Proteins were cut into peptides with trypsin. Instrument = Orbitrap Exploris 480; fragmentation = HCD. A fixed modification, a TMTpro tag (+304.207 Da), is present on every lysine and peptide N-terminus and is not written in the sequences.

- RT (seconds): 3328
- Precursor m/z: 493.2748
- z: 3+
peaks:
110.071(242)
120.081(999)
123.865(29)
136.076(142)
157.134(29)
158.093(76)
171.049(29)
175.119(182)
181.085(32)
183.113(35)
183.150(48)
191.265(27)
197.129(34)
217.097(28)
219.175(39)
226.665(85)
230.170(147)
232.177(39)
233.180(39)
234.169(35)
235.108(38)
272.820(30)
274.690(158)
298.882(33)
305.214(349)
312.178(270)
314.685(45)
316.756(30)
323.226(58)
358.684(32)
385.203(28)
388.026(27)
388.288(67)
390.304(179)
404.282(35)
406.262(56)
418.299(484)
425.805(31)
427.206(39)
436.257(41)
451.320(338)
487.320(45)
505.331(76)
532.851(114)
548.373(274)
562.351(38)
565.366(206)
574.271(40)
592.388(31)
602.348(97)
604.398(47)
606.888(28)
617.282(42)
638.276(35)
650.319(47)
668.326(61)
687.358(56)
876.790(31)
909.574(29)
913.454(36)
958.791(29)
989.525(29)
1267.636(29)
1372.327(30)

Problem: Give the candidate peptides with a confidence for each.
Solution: LFPELFDHR (secure)

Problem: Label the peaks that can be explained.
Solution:
* 175.119 = y1
* 312.178 = y2
* 427.206 = y3
* 574.271 = y4
* 687.358 = y5
* 913.454 = y7
* 418.299 = b1
* 565.366 = b2
* 158.093 = y1-NH3
* 390.304 = a1
* 110.071 = immonium H
* 120.081 = immonium F
* 305.214 = tag ion

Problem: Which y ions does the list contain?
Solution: y1, y2, y3, y4, y5 and y7.

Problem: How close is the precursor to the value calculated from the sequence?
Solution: Theory gives m/z 493.2756; the error is then -1.6 ppm.